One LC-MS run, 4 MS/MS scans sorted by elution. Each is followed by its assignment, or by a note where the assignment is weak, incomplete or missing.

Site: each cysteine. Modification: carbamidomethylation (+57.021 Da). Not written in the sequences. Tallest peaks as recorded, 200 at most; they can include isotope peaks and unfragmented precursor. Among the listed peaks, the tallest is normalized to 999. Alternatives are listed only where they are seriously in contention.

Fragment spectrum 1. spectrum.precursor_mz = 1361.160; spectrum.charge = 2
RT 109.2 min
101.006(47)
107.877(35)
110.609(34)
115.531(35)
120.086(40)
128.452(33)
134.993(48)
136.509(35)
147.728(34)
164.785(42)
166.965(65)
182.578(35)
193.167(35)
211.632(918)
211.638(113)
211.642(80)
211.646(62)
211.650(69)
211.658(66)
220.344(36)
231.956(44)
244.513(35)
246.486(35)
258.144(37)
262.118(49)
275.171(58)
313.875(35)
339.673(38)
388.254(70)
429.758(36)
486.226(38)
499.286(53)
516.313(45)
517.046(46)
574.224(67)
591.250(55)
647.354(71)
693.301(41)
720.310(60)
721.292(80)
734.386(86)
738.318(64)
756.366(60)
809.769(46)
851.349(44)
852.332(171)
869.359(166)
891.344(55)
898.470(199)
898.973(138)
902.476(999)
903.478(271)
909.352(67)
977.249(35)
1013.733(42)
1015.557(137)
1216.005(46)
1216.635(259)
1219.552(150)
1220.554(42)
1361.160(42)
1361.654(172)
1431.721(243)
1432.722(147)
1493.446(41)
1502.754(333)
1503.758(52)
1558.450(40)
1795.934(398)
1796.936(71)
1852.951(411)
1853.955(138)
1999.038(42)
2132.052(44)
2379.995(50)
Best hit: FNNSQFMGPPVASQGGSLPASMQLQK
Chance of being right: 99%
Next best: none
Modified residues: none | Chemical formula: C118H185N33O37S2 | Intensity explained: 65% | Bonds covered: 15 of 25 | Protein: Cbp/p300-interacting transactivator 2 (CITED2, Q99967) | Protein's organism: Homo sapiens | Order not shown by the fragments: F1-N2, N3-Q5, P9-V11, S13-Q14, G15-S17, P19-A20, Q25-K26
Assignments: y2-NH3 = 258.14 | b2 = 262.12 | y2 = 275.17 | y3 = 388.25 | y4-NH3 = 499.29 | y4 = 516.31 | b5-NH3 = 574.22 | b5 = 591.25 | y5 = 647.35 | b6-H2O = 720.31 | b6-NH3 = 721.29 | y6 = 734.39 | b6 = 738.32 | b7-H2O = 851.35 | b7-NH3 = 852.33 | b7 = 869.36 | y18 2+ = 898.47 | y18 2+ 13C = 898.97 | y8 = 902.48 | y8 13C = 903.48 | b8-NH3 = 909.35 | y9 = 1015.56 | y12 = 1216.64 | b11 = 1219.55 | b11 13C = 1220.55 | prec 2+ = 1361.16 | y14 = 1431.72 | y14 13C = 1432.72 | y15 = 1502.75 | y15 13C = 1503.76 | y18 = 1795.93 | y18 13C = 1796.94 | y19 = 1852.95 | y19 13C = 1853.96

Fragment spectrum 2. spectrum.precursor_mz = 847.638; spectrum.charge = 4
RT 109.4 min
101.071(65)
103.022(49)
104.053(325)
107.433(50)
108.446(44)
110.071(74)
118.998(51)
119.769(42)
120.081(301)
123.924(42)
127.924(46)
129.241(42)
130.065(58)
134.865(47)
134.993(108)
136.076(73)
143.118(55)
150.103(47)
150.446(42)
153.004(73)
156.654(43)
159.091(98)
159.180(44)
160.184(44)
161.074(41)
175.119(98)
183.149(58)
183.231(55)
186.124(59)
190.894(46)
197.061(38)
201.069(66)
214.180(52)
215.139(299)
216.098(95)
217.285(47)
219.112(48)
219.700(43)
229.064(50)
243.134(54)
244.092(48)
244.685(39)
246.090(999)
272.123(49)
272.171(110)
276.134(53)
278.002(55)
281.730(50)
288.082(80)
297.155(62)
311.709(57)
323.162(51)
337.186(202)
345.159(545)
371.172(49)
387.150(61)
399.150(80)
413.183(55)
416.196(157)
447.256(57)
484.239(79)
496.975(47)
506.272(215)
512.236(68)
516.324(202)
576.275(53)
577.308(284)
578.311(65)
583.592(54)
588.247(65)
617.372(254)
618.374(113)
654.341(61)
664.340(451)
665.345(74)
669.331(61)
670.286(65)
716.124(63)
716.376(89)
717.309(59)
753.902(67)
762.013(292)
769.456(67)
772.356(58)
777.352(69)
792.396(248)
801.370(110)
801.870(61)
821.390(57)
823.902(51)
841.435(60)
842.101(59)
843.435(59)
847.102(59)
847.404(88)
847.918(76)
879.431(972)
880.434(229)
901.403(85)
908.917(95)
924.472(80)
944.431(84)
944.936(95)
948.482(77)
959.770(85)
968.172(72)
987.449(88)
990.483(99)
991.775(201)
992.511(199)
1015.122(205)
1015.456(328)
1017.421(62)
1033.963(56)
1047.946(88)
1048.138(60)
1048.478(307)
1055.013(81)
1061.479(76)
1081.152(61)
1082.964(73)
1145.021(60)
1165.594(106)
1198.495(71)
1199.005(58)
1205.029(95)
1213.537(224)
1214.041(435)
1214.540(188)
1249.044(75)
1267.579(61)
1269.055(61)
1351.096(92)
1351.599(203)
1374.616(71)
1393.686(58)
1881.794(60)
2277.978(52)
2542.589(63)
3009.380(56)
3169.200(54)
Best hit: MNVAGDVFQN[+0.9840]GESATHHNPDSWISQSASFPR
Chance of being right: 70%
Next best: MNVAGDVFQNGESATHHN[+0.9840]PDSWISQSASFPR [15%]
Protein: Zinc finger MYM-type protein 2 (ZMYM2, Q9UBW7) | Protein's organism: Homo sapiens
Assignments (best match): Q immonium = 101.07 | M immonium = 104.05 | H immonium = 110.07 | F immonium = 120.08 | W immonium = 159.09 | y1 = 175.12 | internal SQ = 216.10 | b2-NH3 = 229.06 | internal QN[+0.9840] = 244.09 | b2 = 246.09 | internal GDV = 272.12 | y2 = 272.17 | internal FQ = 276.13 | b3 = 345.16 | b4 = 416.20 | y4 = 506.27 | y5 = 577.31 | y5 13C = 578.31 | b6 = 588.25 | y6 = 664.34 | y6 13C = 665.35 | b7-NH3 = 670.29 | y7 = 792.40 | y8 = 879.43 | y8 13C = 880.43 | b9-H2O = 944.43 | y9 = 992.51 | y28 3+ = 1015.12 | y28 3+ 13C = 1015.46 | y29 3+ = 1048.14 | b22 2+ = 1198.50 | b22 2+ 13C = 1199.01 | y22-NH3 2+ = 1205.03 | y22 2+ = 1213.54 | y22 2+ 13C = 1214.04 | y22 2+ 13C2 = 1214.54 | y23-NH3 2+ = 1269.06 | y24 2+ = 1351.10 | y24 2+ 13C = 1351.60

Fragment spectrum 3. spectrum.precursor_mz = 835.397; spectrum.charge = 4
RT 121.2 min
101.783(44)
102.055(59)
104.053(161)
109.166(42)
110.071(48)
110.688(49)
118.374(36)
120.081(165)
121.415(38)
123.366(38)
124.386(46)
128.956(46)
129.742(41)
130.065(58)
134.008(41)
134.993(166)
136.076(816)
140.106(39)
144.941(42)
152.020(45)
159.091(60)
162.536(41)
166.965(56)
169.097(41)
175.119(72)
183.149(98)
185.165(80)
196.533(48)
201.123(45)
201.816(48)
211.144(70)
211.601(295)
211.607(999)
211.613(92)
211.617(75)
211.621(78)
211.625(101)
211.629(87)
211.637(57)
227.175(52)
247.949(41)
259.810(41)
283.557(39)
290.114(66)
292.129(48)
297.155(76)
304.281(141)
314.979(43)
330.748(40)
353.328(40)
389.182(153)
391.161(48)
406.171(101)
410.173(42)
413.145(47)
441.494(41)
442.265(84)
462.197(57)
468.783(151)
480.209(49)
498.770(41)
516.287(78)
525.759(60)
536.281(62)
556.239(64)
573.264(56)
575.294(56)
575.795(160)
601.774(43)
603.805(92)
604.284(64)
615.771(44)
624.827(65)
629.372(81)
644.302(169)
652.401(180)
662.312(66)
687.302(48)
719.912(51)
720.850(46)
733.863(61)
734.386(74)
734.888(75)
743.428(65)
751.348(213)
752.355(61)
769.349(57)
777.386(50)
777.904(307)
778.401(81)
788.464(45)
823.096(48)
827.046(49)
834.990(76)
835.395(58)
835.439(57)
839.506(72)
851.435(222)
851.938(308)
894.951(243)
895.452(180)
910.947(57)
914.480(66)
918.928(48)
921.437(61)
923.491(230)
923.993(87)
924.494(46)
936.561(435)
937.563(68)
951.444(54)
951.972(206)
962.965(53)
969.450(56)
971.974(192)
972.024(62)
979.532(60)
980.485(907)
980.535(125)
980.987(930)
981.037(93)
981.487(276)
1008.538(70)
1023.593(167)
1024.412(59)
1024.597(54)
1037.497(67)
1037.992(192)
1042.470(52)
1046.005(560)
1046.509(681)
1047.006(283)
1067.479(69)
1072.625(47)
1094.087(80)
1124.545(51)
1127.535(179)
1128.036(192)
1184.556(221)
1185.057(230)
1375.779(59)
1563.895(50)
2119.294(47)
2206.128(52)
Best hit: GSYTASIYQNYMGNSFSGYSHSPPLLQVNR
Chance of being right: 99%
Next best: none
Modified residues: none | Chemical formula: C148H216N40O47S | Intensity explained: 55% | Bonds covered: 16 of 29 | Protein: Nuclear factor interleukin-3-regulated protein (NFIL3, Q16649) | Protein's organism: Homo sapiens | Order not shown by the fragments: G1-A5, S6-Q9, G18-H21, P24-L25, Q27-N29
Assignments: M immonium = 104.05 | H immonium = 110.07 | F immonium = 120.08 | Y immonium = 136.08 | y1 = 175.12 | internal PL-CO = 183.15 | internal SI = 201.12 | internal PL = 211.14 | internal LL = 227.18 | b3-H2O = 290.11 | internal YQ = 292.13 | b4-H2O = 391.16 | internal YQN = 406.17 | b5-H2O = 462.20 | y8 2+ = 468.78 | b5 = 480.21 | y4 = 516.29 | y5 = 629.37 | b7-H2O = 662.31 | y13 2+ = 734.39 | y13 2+ 13C = 734.89 | y14 2+ = 777.90 | y14 2+ 13C = 778.40 | prec 4+ = 835.40 | y7 = 839.51 | y15 2+ = 851.44 | y15 2+ 13C = 851.94 | y16 2+ = 894.95 | y16 2+ 13C = 895.45 | y8 = 936.56 | y8 13C = 937.56 | y17 2+ = 951.97 | y18-NH3 2+ = 971.97 | y18 2+ = 980.49 | y18 2+ 13C = 980.99 | y18 2+ 13C2 = 981.49 | y9 = 1023.59 | y9 13C = 1024.60 | y19-NH3 2+ = 1037.50 | y19 2+ = 1046.01 | y19 2+ 13C = 1046.51 | y19 2+ 13C2 = 1047.01 | b10-H2O = 1067.48 | y20 2+ = 1127.54 | y20 2+ 13C = 1128.04 | y21 2+ = 1184.56 | y21 2+ 13C = 1185.06

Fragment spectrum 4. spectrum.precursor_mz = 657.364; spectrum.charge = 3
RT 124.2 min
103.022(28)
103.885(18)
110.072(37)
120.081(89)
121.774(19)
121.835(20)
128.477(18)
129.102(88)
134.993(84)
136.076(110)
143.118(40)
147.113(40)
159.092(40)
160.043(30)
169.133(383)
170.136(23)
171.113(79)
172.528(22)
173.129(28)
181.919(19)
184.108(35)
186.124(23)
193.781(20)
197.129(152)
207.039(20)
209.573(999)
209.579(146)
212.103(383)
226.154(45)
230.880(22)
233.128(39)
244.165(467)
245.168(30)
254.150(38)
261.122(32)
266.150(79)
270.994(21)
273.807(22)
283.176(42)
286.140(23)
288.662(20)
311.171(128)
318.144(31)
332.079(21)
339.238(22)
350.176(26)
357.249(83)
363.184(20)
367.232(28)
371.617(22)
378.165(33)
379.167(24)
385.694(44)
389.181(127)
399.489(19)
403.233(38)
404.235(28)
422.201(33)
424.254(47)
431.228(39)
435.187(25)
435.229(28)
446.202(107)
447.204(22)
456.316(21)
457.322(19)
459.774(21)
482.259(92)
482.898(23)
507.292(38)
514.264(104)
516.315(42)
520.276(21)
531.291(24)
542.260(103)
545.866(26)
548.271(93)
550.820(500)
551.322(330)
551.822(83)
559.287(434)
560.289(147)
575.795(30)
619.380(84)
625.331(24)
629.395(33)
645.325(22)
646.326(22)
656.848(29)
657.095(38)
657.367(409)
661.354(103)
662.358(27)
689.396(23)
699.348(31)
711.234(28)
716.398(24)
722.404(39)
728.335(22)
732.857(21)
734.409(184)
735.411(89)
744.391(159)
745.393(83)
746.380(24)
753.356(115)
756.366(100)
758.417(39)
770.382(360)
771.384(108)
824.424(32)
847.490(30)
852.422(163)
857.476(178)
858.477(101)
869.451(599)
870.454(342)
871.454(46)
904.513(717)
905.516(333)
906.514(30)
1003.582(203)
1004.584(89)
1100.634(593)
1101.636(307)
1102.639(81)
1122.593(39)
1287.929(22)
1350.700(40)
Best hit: IGPYQPNVPVGIDYVIPK as its M+1 isotope
Chance of being right: 90%
Next best: none
Modified residues: none | Chemical formula: C94H145N21O25 | Intensity explained: 69% | Bonds covered: 14 of 17 | Protein: Matrin-3 (MATR3, P43243) | Protein's organism: Homo sapiens | Order not shown by the fragments: I1-G2, P3-Y4, P6-N7
Assignments: y1-H2O = 129.10 | Y immonium = 136.08 | a2 = 143.12 | y1 = 147.11 | internal VP-CO = 169.13 | internal VP-CO 13C = 170.14 | b2 = 171.11 | internal PN-CO = 184.11 | internal VP = 197.13 | internal PN = 212.10 | y2-H2O = 226.15 | internal PY-CO = 233.13 | y2 = 244.17 | y2 13C = 245.17 | internal PVG = 254.15 | internal PY = 261.12 | internal GID = 286.14 | internal PNV = 311.17 | internal GPY = 318.14 | y3-H2O = 339.24 | y3 = 357.25 | internal PVGI = 367.23 | internal DYV = 378.17 | internal PYQ = 389.18 | a4 = 403.23 | y7 2+ = 424.25 | b4 = 431.23 | internal GPYQ = 446.20 | internal GPYQ 13C = 447.20 | y4 = 456.32 | internal PVGID = 482.26 | internal PNVPV = 507.29 | a5 = 531.29 | b5-NH3 = 542.26 | y10 2+ = 550.82 | y10 2+ 13C = 551.32 | y10 2+ 13C2 = 551.82 | b5 = 559.29 | b5 13C = 560.29 | y5 = 619.38 | internal PVGIDY = 645.33 | internal PVGIDY 13C = 646.33 | internal PYQPNV = 699.35 | y6-H2O = 716.40 | y6 = 734.41 | y6 13C = 735.41 | b7-NH3 = 753.36 | b7 = 770.38 | b7 13C = 771.38 | y7 = 847.49 | b8-NH3 = 852.42 | b8 = 869.45 | b8 13C = 870.45 | b8 13C2 = 871.45 | y8 = 904.51 | y8 13C = 905.52 | y8 13C2 = 906.51 | y9 = 1003.58 | y9 13C = 1004.58 | y10 = 1100.63 | y10 13C = 1101.64 | y10 13C2 = 1102.64 | b11 = 1122.59 | b13 = 1350.70

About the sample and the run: The sample material stems from Homo sapiens. Cleaved with trypsin. Fragmentation mode: HCD.